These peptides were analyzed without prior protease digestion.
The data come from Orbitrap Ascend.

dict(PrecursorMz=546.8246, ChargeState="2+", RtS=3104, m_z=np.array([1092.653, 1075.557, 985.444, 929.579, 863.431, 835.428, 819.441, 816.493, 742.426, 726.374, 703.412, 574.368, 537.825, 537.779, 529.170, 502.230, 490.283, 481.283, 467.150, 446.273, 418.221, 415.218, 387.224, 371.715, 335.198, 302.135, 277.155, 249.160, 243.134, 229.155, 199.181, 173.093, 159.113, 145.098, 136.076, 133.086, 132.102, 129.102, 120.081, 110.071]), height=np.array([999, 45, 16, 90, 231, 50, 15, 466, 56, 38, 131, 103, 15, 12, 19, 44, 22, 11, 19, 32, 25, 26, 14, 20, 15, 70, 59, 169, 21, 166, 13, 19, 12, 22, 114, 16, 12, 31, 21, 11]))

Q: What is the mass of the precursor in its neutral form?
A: In daltons, 1091.635, from (m/z − 1.00728) × 2.

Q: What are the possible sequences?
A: YLLEKSRAI
Chance of being right: 99%

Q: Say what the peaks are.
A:
  132.102 y_1
  136.076 Y immonium
  249.160 a_2
  277.155 b_2
  446.273 y_4
  537.825 precursor-18^2
  574.368 y_5
  703.412 y_6
  816.493 y_7
  929.579 y_8

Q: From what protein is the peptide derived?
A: Myosin-11 (MYH11, P35749), residues 264 to 272 (not unique: other genes encoding it, 2).